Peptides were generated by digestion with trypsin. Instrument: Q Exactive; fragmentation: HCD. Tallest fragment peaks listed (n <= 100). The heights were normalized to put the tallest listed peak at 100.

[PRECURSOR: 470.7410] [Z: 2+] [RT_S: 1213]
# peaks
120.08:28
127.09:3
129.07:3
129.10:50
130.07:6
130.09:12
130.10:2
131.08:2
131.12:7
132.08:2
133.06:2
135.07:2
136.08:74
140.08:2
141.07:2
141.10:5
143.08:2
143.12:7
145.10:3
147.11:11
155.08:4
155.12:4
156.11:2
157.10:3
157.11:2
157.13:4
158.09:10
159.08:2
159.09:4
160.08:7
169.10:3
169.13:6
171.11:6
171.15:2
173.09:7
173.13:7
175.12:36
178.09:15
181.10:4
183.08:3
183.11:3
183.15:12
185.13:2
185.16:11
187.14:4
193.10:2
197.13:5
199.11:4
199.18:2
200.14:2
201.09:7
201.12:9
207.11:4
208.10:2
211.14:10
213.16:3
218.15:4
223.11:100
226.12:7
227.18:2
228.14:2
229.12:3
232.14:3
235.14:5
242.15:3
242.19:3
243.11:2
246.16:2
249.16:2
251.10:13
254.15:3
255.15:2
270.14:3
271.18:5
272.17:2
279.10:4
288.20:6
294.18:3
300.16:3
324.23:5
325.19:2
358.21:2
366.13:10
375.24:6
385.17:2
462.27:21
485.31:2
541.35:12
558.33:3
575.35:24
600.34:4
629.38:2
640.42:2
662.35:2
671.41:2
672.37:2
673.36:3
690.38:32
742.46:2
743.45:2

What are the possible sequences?
SYDLSSLR (prob. 99%)

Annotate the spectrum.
{"Y immonium": 136.08, "y1-H2O": 157.11, "y1-NH3": 158.09, "internal-LS-CO": 173.13, "y1": 175.12, "internal-LS-H2O": 183.11, "internal-LS": 201.12, "a2": 223.11, "internal-DL": 229.12, "b2": 251.10, "y2-NH3": 271.18, "internal-YD": 279.10, "y2": 288.20, "y3-NH3": 358.21, "b3": 366.13, "y3": 375.24, "y4": 462.27, "y5": 575.35, "y6-H2O": 672.37, "y6": 690.38}

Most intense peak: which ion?
m/z: 223.11 | Ion: a2 | Description: the first 2 residues (SY), charge 1+, minus CO

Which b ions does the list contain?
b2 and b3.

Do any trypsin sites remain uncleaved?
Zero missed sites.